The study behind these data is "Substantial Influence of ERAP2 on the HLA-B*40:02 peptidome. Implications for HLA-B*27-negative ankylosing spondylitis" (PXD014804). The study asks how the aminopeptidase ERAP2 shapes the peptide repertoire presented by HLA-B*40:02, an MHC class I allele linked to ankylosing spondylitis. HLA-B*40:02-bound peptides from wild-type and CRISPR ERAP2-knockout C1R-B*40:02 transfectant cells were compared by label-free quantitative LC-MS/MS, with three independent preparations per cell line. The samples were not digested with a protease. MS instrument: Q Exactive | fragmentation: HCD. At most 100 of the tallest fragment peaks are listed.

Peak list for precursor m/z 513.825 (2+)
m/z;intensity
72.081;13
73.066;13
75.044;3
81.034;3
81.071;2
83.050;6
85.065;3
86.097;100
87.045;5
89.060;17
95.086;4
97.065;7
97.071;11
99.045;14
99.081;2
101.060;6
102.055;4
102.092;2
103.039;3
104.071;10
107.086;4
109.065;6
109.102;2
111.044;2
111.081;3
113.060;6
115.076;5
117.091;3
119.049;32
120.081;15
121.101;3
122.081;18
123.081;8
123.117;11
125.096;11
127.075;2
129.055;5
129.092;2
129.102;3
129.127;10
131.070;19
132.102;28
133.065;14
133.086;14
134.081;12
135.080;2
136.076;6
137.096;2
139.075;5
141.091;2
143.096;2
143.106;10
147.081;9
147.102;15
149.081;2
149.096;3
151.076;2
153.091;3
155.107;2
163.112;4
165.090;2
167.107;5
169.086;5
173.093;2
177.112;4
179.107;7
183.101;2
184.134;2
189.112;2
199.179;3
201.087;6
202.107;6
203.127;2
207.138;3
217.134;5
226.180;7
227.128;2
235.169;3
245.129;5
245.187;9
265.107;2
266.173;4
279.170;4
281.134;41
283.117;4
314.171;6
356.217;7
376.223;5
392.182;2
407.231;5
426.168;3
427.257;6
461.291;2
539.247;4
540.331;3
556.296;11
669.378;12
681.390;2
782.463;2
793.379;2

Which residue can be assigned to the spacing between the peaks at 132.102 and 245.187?
They sit 113.085 apart, and that matches leucine or isoleucine (L/I) (residue mass 113.084).

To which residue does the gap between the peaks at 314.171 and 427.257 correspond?
The residue mass of leucine or isoleucine (L/I) is 113.084, which matches the gap of 113.086.

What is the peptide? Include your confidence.
AEIIELLIL (prob. 99%)

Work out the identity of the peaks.
- Imm-L/I, 86.097
- Imm-E, 102.055
- y_1, 132.102
- a_2, 173.093
- b_2, 201.087
- y_2, 245.187
- b_3, 314.171
- int. EII, 356.217
- b_4, 427.257
- b_5, 556.296
- b_6, 669.378
- b_7, 782.463